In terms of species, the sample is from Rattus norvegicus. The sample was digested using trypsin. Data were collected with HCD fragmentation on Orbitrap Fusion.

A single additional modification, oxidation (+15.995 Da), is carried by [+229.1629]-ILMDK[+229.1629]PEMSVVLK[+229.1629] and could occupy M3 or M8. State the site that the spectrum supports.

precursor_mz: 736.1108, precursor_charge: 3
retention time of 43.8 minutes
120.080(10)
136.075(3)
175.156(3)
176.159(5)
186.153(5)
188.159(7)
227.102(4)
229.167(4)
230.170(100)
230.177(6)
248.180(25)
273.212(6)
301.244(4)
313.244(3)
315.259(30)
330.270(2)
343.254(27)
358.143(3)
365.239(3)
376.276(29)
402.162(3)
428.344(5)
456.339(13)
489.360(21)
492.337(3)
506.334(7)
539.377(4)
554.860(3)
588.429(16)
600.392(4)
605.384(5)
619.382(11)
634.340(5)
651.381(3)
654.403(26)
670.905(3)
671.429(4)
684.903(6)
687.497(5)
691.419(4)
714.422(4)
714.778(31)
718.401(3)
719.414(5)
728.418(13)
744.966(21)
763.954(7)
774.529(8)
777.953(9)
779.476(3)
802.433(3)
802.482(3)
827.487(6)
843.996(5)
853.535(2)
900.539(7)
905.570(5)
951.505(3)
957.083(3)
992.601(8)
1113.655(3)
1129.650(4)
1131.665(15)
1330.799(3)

Ion(s) y_9^2 at 744.966, y_6 at 905.570 and y_8 at 1131.665: match for M3, no match for M8. Assigned site M3: [+229.1629]-ILM[+15.9949]DK[+229.1629]PEMSVVLK[+229.1629].

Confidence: 99%
Peak assignments: cleaved tag = 230.170; parent-CH4SO^3 = 714.778; a_1 = 315.259; y_1 = 376.276; b_1 = 343.254; b_4-CH4SO = 654.403; y_9^2 = 744.966; y_2 = 489.360; y_3 = 588.429; y_8 = 1131.665; b_2 = 456.339; y_5 = 774.529; a_2 = 428.344; y_4 = 687.497; y_6 = 905.570; b_3-CH4SO = 539.377; b_4 = 718.401; internal PEM = 358.143; b_7^2 = 651.381; y_8-H2O = 1113.655; y_10^2 = 802.482